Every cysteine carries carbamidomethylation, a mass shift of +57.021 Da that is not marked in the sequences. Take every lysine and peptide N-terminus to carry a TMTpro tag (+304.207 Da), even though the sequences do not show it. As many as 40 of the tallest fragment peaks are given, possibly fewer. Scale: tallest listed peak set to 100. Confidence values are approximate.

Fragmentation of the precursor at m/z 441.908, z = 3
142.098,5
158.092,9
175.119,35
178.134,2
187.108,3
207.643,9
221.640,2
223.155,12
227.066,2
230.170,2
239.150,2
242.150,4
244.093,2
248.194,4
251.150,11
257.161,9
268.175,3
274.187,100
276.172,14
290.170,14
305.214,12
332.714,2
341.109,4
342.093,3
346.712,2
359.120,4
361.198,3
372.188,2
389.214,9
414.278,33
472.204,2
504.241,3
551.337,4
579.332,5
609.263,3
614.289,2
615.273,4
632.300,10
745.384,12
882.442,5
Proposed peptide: HHLQDDVR
Chance of being right: 99%
Next best: none found
Modifications: only the fixed ones | Monoisotopic mass: 1322.7016 Da | Intensity explained: 83% | Bonds covered: 7 of 7 | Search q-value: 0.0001
Fragment assignments:
158.09,y1-NH3
175.12,y1
221.64,b1++
223.16,internal HL-CO
242.15,internal LQ
244.09,internal QD
251.15,internal HL
257.16,y2-NH3
274.19,y2
290.17,b2++
305.21,whole tag
346.71,b3++
359.12,internal QDD
372.19,y3-NH3
389.21,y3
414.28,a1
472.20,internal LQDD
504.24,y4
551.34,a2
579.33,b2
614.29,y5-H2O
615.27,y5-NH3
632.30,y5
745.38,y6
882.44,y7

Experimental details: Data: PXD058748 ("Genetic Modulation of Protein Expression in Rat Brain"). Source species: Rattus norvegicus. Sample details: material: whole brain. Proteolysis: trypsin. The peptide ions were fragmented by HCD; the mass spectrometer was Orbitrap Fusion.